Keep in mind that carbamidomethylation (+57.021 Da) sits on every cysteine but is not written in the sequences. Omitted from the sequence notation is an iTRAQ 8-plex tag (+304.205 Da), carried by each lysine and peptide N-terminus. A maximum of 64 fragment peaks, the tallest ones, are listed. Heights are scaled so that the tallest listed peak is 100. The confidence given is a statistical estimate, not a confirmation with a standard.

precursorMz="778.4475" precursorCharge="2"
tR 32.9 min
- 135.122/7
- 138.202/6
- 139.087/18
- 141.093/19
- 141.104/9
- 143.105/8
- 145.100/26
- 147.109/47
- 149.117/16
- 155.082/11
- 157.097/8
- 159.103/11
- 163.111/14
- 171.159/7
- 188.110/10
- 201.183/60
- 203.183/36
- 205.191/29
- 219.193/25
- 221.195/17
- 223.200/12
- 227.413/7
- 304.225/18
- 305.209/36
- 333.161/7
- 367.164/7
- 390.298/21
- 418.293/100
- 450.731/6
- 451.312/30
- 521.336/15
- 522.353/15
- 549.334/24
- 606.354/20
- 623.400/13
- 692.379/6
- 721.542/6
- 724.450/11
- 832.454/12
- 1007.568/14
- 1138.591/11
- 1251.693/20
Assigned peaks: 451.31 -> y1 +K | 522.35 -> y2 +A | 623.40 -> y3 +T | 724.45 -> y4 +T | 1007.57 -> y7 +GPE | 1138.59 -> y8 +M | 418.29 -> b1 +L | 549.33 -> b2 +M | 606.35 -> b3 +G | 832.45 -> b5 +PE | 390.30 -> a1 | 521.34 -> a2 | 305.21 -> tag ion
Proposed sequence: LMGPETTAK
Posterior probability: 0.99
Modified residues: only the fixed ones | Mass error: -6.2 ppm | Bonds covered: 7 of 8 | Residues whose order the peaks leave open: P4-E5

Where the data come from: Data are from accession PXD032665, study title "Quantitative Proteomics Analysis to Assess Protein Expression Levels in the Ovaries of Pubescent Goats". The sample was obtained from Capra hircus. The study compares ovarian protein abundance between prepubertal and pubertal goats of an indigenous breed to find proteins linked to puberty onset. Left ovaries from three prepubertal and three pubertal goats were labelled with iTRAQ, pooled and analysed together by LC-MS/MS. Experimental condition: strain: Anhui white goat; material: ovary; itraq mix: prepubertal and pubertal ovaries. Cleaved with trypsin. Acquisition instrument: Q Exactive HF.